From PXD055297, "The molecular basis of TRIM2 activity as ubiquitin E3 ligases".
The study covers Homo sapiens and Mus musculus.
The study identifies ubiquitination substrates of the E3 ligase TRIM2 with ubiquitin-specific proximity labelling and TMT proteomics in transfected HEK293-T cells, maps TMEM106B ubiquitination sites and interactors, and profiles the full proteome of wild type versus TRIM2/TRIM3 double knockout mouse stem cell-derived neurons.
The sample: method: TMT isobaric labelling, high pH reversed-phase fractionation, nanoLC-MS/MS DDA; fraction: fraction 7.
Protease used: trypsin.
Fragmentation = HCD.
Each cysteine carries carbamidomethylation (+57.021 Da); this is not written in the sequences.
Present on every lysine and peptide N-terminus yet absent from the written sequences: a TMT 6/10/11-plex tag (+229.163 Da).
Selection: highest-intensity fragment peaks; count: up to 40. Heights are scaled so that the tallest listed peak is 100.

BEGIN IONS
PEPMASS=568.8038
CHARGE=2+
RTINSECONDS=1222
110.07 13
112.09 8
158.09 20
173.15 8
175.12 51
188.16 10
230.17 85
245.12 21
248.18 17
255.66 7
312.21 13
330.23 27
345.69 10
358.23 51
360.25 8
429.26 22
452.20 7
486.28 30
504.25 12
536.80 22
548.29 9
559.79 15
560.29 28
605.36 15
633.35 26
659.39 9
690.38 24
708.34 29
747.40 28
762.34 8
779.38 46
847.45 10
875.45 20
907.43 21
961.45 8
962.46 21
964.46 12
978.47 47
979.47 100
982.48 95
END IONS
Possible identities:
1. QAGFGGQSR [0.99]
Mods: only the fixed ones; Molecular formula: C45[13C]4H78N15[15N]O15; Precursor mass error: -0.6 ppm; Matched intensity: 56%; Protein match: Scaffold attachment factor B1 (Safb, D3YXK2); Residues: 916-924; Protein's organism: Mus musculus; Termini: one end was not made by the enzyme
Peak identities: imm(R-NH3) at 112.09, y1-NH3 at 158.09, y1 at 175.12, cleaved tag at 230.17, y2-NH3 at 245.12, a1 at 330.23, b1 at 358.23, b2 at 429.26, b3 at 486.28, y5 at 504.25, parent-H2O++ at 559.79, parent-NH3++ at 560.29, a4 at 605.36, b4 at 633.35, b5 at 690.38, y7 at 708.34, b6 at 747.40, y8-NH3 at 762.34, y8 at 779.38, b7 at 875.45